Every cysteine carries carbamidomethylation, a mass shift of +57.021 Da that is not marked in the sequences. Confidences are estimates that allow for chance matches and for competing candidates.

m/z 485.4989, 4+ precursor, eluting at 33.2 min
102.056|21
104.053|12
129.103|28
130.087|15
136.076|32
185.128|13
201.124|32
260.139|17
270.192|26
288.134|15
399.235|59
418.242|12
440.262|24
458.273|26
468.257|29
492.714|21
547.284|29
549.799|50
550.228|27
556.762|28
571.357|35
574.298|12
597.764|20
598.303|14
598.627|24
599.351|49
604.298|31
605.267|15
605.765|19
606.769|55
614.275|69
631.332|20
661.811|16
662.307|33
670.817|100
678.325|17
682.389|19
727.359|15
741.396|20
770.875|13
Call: RIESLIDRDYMERDK, 99%
Elemental formula: C81H135N25O28S
Calculated mass: 1937.9629 Da
Backbone bonds with an ion: 10 of 14
Observed mass: 1937.966 Da
Order not shown by the fragments: R1-I2, R8-D9, R13-K15
Explained peaks:
m/z 670.817: y10 2+
m/z 614.275: y9 2+
m/z 399.235: b3
m/z 549.799: b9 2+
m/z 599.351: b5
m/z 571.357: a5
m/z 662.307: y10-NH3 2+
m/z 136.076: immonium Y
m/z 201.124: int SL
m/z 468.257: b4-H2O
m/z 547.284: y4
m/z 556.762: y8 2+
m/z 129.103: y1-H2O
m/z 550.228: int DRDY
m/z 270.192: b2
m/z 102.056: immonium E
m/z 631.332: b10 2+
m/z 605.765: y9-NH3 2+
m/z 678.325: y5
m/z 661.811: y10-H2O 2+
m/z 130.087: y1-NH3
m/z 727.359: y11 2+
m/z 605.267: y9-H2O 2+
m/z 770.875: y12 2+
m/z 418.242: y3
m/z 104.053: immonium M

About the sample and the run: Derived from Homo sapiens. Recorded for this sample: strain: HEK293; material: cells; extract: total proteome; method: SILAC labelling; fraction: 11. Digestion enzyme: trypsin. Fragmentation mode: HCD.